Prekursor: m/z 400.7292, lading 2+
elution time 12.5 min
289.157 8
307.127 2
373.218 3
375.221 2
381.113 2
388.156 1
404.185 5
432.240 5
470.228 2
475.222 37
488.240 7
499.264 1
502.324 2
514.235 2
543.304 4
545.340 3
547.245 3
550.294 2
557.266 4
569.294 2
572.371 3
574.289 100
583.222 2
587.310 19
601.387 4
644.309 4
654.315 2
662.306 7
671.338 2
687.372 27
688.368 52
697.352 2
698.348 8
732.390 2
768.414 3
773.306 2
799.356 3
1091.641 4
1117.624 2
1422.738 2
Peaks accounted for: 289.157 y2, 404.185 y3, 475.222 y4, 574.289 y5, 687.372 y6, 557.266 y5-NH3
Interpretation: LLVADNR
Confidence in the match: very high
Formula: C34H61N11O11; Bonds covered: 5 of 6; Source protein: 40S ribosomal protein S16 (PDIGIT_LOCUS13426, A0A9W4XW37); Residues: 180-186; Peptide ends: one end was not made by the enzyme

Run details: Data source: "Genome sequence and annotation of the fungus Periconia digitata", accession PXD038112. In terms of species, the sample is from Periconia digitata. Sample details: strain: Y3 (CNCM I-4278); material: mycelium. Digestion was done with trypsin. Acquisition instrument: timsTOF Pro.